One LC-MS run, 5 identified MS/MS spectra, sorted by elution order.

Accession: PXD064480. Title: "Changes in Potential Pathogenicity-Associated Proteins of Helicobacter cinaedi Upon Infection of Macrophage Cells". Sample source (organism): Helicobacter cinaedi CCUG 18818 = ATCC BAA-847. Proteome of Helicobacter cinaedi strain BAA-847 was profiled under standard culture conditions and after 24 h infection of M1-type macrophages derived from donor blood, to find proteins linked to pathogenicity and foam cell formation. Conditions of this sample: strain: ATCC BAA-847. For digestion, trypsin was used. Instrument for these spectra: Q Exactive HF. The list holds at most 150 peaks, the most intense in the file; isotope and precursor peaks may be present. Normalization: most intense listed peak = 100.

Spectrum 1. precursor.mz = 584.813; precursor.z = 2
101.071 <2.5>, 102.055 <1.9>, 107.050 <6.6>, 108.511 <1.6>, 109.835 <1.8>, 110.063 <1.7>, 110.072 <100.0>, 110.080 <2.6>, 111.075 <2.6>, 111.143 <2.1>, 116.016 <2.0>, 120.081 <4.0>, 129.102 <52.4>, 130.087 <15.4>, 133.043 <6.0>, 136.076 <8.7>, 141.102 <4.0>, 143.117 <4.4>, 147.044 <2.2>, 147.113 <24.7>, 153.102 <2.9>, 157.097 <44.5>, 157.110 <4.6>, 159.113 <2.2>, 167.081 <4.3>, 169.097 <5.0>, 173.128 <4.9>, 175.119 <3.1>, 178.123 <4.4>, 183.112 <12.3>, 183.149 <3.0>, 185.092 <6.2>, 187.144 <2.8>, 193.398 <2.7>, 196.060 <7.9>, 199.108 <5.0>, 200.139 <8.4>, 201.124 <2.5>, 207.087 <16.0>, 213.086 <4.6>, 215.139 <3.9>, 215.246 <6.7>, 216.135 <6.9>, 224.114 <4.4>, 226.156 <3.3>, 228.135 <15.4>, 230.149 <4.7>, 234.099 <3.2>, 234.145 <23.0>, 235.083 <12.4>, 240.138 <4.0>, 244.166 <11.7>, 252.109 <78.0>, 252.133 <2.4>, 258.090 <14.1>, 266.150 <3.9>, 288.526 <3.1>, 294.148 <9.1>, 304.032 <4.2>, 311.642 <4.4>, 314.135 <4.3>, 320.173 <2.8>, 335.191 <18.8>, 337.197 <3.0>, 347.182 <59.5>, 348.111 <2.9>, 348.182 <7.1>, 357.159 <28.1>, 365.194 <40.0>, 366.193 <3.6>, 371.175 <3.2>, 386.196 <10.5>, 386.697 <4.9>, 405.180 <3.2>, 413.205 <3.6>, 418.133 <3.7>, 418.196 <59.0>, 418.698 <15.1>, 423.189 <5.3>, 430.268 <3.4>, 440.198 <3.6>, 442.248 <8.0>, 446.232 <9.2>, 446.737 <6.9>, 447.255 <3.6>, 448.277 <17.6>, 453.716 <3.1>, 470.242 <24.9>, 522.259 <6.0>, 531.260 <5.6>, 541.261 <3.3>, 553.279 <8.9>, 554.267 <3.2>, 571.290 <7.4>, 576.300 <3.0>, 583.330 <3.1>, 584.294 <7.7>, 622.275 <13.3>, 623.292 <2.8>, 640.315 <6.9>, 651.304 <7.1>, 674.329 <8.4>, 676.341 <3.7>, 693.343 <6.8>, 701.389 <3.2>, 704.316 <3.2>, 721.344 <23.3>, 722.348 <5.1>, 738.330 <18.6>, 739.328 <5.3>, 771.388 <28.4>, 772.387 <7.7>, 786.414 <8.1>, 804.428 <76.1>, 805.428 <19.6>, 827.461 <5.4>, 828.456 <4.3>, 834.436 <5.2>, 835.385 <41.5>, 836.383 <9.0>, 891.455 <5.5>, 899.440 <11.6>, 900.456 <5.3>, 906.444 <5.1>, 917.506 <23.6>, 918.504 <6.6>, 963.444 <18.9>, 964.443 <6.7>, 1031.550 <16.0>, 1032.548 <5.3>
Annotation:
147.113 → y1 +K
234.145 → y2 +S
335.191 → y3 +T
448.277 → y4 +L
804.428 → y7 +PC[Carbamidomethyl]V
917.506 → y8 +I
1031.550 → y9 +N
252.109 → b2 +HN
365.194 → b3 +I
622.275 → b5 +PC[Carbamidomethyl]
311.642 → b5²⁺
721.344 → b6 +V
834.436 → b7 +L
129.102 → y1-H2O
130.087 → y1-NH3
216.135 → y2-H2O
430.268 → y4-H2O
786.414 → y7-H2O
234.099 → b2-H2O
235.083 → b2-NH3
347.182 → b3-H2O
704.316 → b6-NH3
224.114 → a2
337.197 → a3
576.300 → precursor-NH3²⁺
187.144 → int. LT-CO
200.139 → int. NI-CO
215.139 → int. LT
228.135 → int. NI
258.090 → int. PC[Carbamidomethyl]
357.159 → int. PC[Carbamidomethyl]V
371.175 → int. IPC[Carbamidomethyl]
470.242 → int. IPC[Carbamidomethyl]V
571.290 → int. PC[Carbamidomethyl]VLT
110.072 → immonium H
133.043 → immonium C(cam)
111.075 → immonium H 13C
348.182 → b3-H2O 13C
722.348 → b6 13C
805.428 → y7 13C
918.504 → y8 13C
1032.548 → y9 13C
Hits:
1. HNIPC[Carbamidomethyl]VLTSK (0.99)
Modified residues: carbamidomethylation on C5
Theoretical neutral mass: 1167.6070 Da
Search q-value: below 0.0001
Measured neutral mass: 1167.611 Da

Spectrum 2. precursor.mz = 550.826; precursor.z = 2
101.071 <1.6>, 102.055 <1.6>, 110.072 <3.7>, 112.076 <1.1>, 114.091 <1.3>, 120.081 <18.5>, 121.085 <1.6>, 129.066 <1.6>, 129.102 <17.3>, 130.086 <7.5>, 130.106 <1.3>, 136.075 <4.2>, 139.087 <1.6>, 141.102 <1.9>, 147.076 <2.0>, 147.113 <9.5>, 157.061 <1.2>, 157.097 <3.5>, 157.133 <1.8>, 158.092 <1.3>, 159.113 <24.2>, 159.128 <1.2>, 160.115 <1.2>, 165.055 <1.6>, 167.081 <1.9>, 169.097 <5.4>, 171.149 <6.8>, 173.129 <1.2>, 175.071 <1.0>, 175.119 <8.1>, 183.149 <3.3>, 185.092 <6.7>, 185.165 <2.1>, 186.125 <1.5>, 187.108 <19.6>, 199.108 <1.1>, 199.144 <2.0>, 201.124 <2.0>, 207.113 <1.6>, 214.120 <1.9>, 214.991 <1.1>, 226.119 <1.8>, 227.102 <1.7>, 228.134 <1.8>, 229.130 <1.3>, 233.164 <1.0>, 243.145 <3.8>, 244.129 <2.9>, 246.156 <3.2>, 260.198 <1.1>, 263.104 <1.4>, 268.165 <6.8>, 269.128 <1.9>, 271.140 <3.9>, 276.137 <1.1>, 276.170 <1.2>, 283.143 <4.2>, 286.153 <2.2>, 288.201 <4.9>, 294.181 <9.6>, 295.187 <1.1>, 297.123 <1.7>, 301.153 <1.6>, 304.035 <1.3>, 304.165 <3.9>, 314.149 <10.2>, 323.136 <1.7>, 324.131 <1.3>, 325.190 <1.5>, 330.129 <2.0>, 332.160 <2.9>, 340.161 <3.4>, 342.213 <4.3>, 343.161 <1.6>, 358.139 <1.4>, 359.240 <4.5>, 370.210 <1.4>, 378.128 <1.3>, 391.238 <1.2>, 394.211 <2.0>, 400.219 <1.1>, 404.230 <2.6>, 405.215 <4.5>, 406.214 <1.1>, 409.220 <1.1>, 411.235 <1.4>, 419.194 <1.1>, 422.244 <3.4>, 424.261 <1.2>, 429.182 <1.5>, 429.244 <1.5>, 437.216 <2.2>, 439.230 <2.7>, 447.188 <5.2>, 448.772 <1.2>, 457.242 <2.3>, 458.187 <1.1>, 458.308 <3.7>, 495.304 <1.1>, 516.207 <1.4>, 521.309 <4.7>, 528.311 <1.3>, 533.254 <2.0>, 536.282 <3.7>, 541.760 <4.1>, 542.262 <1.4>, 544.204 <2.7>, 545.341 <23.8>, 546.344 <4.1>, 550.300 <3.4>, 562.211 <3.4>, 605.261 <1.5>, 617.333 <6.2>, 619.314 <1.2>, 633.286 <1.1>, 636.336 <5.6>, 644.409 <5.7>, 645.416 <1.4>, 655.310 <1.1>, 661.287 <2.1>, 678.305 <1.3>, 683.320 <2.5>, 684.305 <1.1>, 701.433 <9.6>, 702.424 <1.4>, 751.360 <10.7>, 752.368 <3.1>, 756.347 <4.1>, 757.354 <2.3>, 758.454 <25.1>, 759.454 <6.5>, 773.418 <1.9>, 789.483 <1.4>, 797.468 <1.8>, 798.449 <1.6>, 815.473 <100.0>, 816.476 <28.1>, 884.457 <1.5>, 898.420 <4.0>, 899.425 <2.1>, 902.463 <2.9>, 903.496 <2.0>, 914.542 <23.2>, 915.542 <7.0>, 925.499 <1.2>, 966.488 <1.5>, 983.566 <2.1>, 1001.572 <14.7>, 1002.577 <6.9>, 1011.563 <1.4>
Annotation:
175.119 → y1 +R
246.156 → y2 +A
359.240 → y3 +I
458.308 → y4 +V
545.341 → y5 +S
644.409 → y6 +V
701.433 → y7 +G
758.454 → y8 +G
815.473 → y9 +G
914.542 → y10 +V
1001.572 → y11 +S
187.108 → b2 +VS
400.219 → b5 +VGG
457.242 → b6 +G
158.092 → y1-NH3
229.130 → y2-NH3
342.213 → y3-NH3
528.311 → y5-NH3
797.468 → y9-H2O
798.449 → y9-NH3
448.772 → y10-H2O²⁺
983.566 → y11-H2O
169.097 → b2-H2O
268.165 → b3-H2O
325.190 → b4-H2O
439.230 → b6-H2O
159.113 → a2
429.244 → a6
129.102 → int. VG-CO
157.097 → int. VG
214.120 → int. VGG
226.119 → int. SVG-H2O
244.129 → int. SVG
271.140 → int. VGGG
301.153 → int. SVGG
130.106 → int. VG-CO 13C
160.115 → a2 13C
546.344 → y5 13C
645.416 → y6 13C
759.454 → y8 13C
816.476 → y9 13C
915.542 → y10 13C
1002.577 → y11 13C
Hits:
1. VSVGGGVSVIAR (0.99)
Modified residues: none
Theoretical neutral mass: 1099.6350 Da
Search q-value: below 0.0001
Measured neutral mass: 1099.637 Da

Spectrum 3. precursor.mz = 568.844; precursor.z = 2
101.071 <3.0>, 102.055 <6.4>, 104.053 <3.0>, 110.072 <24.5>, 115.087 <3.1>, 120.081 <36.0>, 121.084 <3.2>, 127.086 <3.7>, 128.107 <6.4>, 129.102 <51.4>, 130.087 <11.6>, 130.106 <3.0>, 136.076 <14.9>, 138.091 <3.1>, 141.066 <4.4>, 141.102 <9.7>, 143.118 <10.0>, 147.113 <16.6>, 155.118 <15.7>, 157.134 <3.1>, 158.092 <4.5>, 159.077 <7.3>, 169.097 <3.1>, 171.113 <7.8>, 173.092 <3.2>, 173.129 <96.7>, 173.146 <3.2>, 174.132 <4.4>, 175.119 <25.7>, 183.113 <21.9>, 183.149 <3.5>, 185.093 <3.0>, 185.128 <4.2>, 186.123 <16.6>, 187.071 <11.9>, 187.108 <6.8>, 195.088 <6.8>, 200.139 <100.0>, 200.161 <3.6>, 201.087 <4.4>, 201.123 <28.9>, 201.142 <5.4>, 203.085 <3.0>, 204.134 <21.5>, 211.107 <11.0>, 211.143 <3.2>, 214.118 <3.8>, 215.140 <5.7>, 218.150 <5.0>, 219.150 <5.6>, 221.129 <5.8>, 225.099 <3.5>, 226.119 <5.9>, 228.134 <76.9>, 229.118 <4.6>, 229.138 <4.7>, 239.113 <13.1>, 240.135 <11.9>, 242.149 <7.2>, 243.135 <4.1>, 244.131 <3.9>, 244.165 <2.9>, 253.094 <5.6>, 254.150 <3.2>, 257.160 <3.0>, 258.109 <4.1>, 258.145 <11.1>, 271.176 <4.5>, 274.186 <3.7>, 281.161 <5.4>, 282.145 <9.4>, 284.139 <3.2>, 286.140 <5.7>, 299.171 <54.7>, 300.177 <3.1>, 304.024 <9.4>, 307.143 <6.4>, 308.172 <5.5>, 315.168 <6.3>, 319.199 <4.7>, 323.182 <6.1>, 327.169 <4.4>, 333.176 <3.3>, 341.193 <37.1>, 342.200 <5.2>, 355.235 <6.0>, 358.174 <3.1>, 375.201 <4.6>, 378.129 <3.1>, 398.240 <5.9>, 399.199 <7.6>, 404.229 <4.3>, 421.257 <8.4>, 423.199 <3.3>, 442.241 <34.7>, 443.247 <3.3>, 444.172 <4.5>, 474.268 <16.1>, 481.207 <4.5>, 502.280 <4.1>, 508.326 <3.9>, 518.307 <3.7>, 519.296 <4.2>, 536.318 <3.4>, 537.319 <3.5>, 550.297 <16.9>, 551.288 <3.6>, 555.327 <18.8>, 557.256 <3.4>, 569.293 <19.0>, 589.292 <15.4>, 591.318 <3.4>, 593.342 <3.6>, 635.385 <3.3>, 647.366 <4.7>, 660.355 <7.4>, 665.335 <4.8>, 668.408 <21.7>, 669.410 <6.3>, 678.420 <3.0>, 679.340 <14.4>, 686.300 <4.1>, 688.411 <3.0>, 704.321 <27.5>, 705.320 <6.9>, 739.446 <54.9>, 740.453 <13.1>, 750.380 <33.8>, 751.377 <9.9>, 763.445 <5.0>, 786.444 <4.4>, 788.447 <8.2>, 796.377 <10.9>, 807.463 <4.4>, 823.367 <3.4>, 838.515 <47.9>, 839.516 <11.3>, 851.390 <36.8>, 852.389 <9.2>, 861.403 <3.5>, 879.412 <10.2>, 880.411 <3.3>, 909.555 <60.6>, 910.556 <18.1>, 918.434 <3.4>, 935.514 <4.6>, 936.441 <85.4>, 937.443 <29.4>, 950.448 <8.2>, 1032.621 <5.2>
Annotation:
147.113 → y1 +K
204.134 → y2 +G
341.193 → y3 +H
442.241 → y4 +T
555.327 → y5 +I
668.408 → y6 +L
739.446 → y7 +A
838.515 → y8 +V
909.555 → y9 +A
228.134 → b2 +NL
299.171 → b3 +A
398.240 → b4 +V
129.102 → y1-H2O
130.087 → y1-NH3
186.123 → y2-H2O
187.108 → y2-NH3
323.182 → y3-H2O
537.319 → y5-H2O
211.107 → b2-NH3
281.161 → b3-H2O
282.145 → b3-NH3
678.420 → b7-NH3
200.139 → a2
271.176 → a3
143.118 → int. AV-CO
157.134 → int. LA-CO
171.113 → int. AV
185.128 → int. LA
195.088 → int. HG
215.140 → int. IT
239.113 → int. TH
242.149 → int. AVA
355.235 → int. LAVA
110.072 → immonium H
130.106 → y1-H2O 13C
229.138 → b2 13C
300.177 → b3 13C
342.200 → y3 13C
443.247 → y4 13C
669.410 → y6 13C
740.453 → y7 13C
839.516 → y8 13C
910.556 → y9 13C
Hits:
1. NLAVALITHGK (0.99)
Modified residues: none
Theoretical neutral mass: 1135.6713 Da
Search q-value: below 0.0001
Measured neutral mass: 1135.673 Da
Probable co-eluting peptide: SLGEAEEFVR, charge 2, m/z 568.78; its peaks: y1 175.119, b2 201.123, b3 258.145, y2 274.186, y3 421.257, y4 550.297, y5 679.340, y6 750.380, y8 936.441

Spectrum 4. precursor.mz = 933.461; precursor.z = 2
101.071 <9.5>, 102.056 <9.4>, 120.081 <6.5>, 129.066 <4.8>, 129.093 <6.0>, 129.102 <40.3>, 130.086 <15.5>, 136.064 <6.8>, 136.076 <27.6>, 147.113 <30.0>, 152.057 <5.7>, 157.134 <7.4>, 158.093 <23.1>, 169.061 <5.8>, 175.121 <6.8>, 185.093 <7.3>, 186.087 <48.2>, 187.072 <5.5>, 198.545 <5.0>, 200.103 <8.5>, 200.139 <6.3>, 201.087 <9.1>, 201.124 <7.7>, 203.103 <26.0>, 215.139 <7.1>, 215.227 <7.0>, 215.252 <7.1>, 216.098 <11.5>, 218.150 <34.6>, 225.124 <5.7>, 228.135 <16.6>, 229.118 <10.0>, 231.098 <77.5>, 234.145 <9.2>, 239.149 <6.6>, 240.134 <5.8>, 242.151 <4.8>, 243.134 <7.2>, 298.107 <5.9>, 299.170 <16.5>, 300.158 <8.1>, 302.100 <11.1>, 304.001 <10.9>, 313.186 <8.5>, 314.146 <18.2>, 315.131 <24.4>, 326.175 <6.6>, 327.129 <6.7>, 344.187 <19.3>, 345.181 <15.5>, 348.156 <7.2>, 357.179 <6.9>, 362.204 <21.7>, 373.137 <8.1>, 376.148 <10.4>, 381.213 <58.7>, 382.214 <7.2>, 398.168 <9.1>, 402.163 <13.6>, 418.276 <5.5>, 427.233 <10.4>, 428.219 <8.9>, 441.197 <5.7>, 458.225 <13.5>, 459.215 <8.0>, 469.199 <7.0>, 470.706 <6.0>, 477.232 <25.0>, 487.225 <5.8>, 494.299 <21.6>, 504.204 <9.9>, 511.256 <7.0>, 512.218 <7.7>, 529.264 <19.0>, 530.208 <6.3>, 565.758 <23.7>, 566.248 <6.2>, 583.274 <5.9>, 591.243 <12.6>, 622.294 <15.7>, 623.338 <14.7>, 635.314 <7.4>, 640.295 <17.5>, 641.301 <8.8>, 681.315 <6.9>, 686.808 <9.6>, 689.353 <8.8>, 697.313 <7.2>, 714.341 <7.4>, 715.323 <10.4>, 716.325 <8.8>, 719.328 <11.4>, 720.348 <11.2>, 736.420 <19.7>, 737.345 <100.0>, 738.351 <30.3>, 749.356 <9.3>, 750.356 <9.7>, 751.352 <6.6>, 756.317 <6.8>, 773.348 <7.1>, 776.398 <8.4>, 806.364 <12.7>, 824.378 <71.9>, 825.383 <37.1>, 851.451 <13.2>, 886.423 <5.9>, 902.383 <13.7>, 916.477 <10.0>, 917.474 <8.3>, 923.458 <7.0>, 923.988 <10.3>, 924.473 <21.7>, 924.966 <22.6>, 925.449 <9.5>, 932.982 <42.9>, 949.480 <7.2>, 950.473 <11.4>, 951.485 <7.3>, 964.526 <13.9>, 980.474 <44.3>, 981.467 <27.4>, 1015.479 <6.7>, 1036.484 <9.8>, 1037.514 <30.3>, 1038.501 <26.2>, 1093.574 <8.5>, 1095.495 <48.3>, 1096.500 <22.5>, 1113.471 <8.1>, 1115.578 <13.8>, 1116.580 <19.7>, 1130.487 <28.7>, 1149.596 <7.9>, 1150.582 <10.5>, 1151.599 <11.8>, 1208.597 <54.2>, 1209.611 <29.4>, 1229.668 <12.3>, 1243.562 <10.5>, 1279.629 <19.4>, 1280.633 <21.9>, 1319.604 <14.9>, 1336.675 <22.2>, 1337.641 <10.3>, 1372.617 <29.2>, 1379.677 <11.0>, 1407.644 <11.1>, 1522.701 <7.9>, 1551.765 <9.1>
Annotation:
147.113 → y1 +K
218.150 → y2 +A
381.213 → y3 +Y
494.299 → y4 +I
623.338 → y5 +E
736.420 → y6 +I
851.451 → y7 +D
964.526 → y8 +L
1093.574 → y9 +E
1208.597 → y10 +D
1336.675 → y11 +K
1551.765 → y13 +SQ
776.398 → y13²⁺
186.087 → b2 +NA
315.131 → b3 +E
402.163 → b4 +S
773.348 → b7 +QKD
902.383 → b8 +E
1015.479 → b9 +L
1130.487 → b10 +D
565.758 → b10²⁺
1243.562 → b11 +I
622.294 → b11²⁺
1372.617 → b12 +E
686.808 → b12²⁺
129.102 → y1-H2O
130.086 → y1-NH3
200.139 → y2-H2O
201.124 → y2-NH3
169.061 → b2-NH3
298.107 → b3-NH3
512.218 → b5-H2O
640.295 → b6-H2O
756.317 → b7-NH3
1113.471 → b10-NH3
158.093 → a2
459.215 → int. SQKD
477.232 → int. EIYA
101.071 → immonium Q
102.056 → immonium E
136.076 → immonium Y
382.214 → y3 13C
641.301 → b6-H2O 13C
Hits:
1. NAESQKDELDIEIYAK (0.99)
Modified residues: none
Theoretical neutral mass: 1864.9054 Da
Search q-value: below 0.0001
Measured neutral mass: 1864.907 Da

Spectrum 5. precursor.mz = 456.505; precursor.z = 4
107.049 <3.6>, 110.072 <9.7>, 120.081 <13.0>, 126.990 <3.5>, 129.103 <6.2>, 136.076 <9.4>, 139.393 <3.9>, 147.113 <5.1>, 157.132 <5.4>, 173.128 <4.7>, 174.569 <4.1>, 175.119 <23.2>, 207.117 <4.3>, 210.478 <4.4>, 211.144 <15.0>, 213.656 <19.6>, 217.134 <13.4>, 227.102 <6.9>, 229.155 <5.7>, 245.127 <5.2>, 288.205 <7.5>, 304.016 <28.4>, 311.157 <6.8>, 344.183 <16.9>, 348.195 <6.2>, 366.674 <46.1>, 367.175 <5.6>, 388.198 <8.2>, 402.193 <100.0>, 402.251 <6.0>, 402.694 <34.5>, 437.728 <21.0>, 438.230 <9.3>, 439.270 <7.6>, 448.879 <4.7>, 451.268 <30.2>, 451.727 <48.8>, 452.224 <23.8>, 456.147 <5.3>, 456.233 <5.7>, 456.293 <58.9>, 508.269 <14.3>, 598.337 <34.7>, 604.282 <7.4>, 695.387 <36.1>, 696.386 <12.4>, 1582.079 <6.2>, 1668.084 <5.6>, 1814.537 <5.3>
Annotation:
175.119 → y1 +R
288.205 → y2 +I
451.268 → y3 +Y
598.337 → y4 +F
695.387 → y5 +P
348.195 → y5²⁺
604.282 → b5
366.674 → b6²⁺ +Q
402.193 → b7²⁺ +A
451.727 → b8²⁺ +V
508.269 → b9²⁺ +I
211.144 → int. LP
217.134 → int. PF-CO
245.127 → int. PF
110.072 → immonium H
120.081 → immonium F
136.076 → immonium Y
367.175 → b6²⁺ 13C
402.694 → b7²⁺ 13C
696.386 → y5 13C
Hits:
1. HLESHQAVILPFYIR (0.99)
Modified residues: none
Theoretical neutral mass: 1821.9890 Da
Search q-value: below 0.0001
Measured neutral mass: 1821.991 Da